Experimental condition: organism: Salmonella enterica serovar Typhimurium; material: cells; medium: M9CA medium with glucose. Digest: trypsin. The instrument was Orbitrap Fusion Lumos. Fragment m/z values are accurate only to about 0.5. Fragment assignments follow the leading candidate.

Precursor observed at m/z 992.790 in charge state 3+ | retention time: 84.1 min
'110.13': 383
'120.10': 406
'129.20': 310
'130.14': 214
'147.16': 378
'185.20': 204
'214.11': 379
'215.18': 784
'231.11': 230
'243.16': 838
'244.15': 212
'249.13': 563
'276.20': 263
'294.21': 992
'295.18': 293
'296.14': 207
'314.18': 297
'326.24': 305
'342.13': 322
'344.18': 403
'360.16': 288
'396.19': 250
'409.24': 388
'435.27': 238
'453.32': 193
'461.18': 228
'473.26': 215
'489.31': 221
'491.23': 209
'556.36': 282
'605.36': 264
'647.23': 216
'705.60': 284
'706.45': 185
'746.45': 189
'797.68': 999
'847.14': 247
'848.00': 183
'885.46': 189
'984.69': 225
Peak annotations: 147.16 [y1 +K], 294.21 [y2 +F], 409.24 [y3 +D], 556.36 [y4 +F], 705.60 [y11²⁺], 797.68 [y13²⁺ +PS], 847.14 [y14²⁺ +V], 243.16 [b2 +IE], 344.18 [b3 +T], 491.23 [b4 +M[+15.9949]], 129.20 [y1-H2O], 276.20 [y2-H2O], 326.24 [b3-H2O], 473.26 [b4-H2O], 215.18 [a2], 110.13 [immonium H], 120.10 [immonium F]
Top candidate: IETM[+15.9949]FSAM[+15.9949]QNVVPSHLC[+57.0215]DTNLFDFK (prob. 0.90)
Mods: oxidation on M4, oxidation on M8 and carbamidomethylation on C17
Formula: C130H198N32O42S3
Calculated mass: 2975.3504 Da
Matched intensity: 57%
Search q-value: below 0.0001
Measured neutral mass: 2975.348 Da
Order taken from the database: I1-E2, F5-V11, P13-S14, H15-L21